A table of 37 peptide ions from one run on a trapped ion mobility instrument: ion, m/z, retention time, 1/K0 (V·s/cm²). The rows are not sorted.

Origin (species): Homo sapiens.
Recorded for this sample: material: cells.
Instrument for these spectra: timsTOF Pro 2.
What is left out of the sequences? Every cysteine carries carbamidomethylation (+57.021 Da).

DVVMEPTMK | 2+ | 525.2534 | 55.5 min | 0.837
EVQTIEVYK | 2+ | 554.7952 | 52.3 min | 0.863
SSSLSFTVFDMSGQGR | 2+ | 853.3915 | 94.1 min | 1.041
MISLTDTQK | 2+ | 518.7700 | 50.0 min | 0.838
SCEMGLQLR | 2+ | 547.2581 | 57.0 min | 0.850
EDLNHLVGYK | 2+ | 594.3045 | 56.2 min | 0.882
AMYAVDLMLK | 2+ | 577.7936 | 89.6 min | 0.896
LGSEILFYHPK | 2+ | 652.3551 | 86.8 min | 0.974
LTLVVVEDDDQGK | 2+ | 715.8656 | 72.0 min | 0.964
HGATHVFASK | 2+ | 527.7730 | 11.2 min | 0.823
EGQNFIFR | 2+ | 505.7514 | 62.7 min | 0.823
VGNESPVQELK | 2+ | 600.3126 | 47.7 min | 0.884
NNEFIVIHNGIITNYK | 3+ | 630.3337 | 82.1 min | 0.870
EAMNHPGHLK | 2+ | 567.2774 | 11.3 min | 0.862
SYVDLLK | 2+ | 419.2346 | 68.3 min | 0.779
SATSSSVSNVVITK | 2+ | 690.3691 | 48.7 min | 0.949
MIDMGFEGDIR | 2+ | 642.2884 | 83.2 min | 0.935
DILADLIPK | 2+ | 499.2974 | 100.3 min | 0.834
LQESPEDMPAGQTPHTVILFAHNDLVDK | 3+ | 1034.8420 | 88.1 min | 1.067
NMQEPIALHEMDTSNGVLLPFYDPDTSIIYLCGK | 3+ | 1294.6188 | 111.0 min | 1.153
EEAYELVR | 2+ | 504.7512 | 52.6 min | 0.850
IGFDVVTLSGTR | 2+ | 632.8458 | 87.5 min | 0.924
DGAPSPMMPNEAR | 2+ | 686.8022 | 54.1 min | 0.930
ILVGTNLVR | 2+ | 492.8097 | 65.0 min | 0.835
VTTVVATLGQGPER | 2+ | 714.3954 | 61.9 min | 1.007
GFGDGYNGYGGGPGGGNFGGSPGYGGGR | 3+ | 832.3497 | 75.5 min | 0.891
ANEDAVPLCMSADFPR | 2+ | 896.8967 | 88.3 min | 1.049
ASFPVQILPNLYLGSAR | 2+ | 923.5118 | 106.7 min | 1.121
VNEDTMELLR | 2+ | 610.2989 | 64.7 min | 0.884
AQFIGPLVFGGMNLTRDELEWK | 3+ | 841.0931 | 108.9 min | 0.962
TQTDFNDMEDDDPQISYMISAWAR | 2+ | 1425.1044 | 109.5 min | 1.347
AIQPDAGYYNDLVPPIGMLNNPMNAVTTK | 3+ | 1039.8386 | 109.0 min | 1.024
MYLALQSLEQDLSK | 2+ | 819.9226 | 102.2 min | 1.083
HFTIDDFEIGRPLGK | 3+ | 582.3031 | 85.6 min | 0.857
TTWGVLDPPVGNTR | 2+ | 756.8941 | 81.8 min | 0.980
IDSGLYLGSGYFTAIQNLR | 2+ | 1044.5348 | 106.6 min | 1.173
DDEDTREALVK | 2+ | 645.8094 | 39.2 min | 0.886